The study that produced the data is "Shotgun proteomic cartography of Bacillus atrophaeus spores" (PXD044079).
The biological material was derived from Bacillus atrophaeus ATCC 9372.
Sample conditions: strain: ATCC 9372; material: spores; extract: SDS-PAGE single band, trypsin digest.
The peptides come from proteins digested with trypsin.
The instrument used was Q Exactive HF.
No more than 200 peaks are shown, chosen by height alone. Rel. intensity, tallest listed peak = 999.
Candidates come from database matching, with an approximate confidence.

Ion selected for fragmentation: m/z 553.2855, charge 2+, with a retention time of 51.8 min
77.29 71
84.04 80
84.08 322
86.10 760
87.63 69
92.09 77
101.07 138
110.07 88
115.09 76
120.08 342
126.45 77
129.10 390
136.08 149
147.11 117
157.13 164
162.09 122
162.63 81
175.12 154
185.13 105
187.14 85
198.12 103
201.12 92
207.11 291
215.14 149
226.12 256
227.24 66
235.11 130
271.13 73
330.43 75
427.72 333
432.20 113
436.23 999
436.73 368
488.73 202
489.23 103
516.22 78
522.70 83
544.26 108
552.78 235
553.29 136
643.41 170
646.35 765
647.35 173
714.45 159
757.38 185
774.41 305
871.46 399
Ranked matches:
#1 FSPQGTLAER: 90%
PTMs: none
Elemental formula: C48H76N14O16
Calculated monoisotopic mass: 1104.5564 Da
Precursor mass error: +0.1 ppm
Matched peaks:
  175.12 y1+
  646.35 y6+
  774.41 y7+
  871.46 y8+
  436.23 y8++
  235.11 b2+
  757.38 y7-NH3+
  427.72 y8-NH3++
  207.11 a2+
  157.13 LA-CO internal
  185.13 LA internal
  187.14 TL-CO internal
  198.12 PQ-CO internal
  215.14 TL internal
  226.12 PQ internal
  84.04 immonium E-H2O
  86.10 immonium L/I
  101.07 immonium Q
  120.08 immonium F
  436.73 y8++ 13C
  647.35 y6+ 13C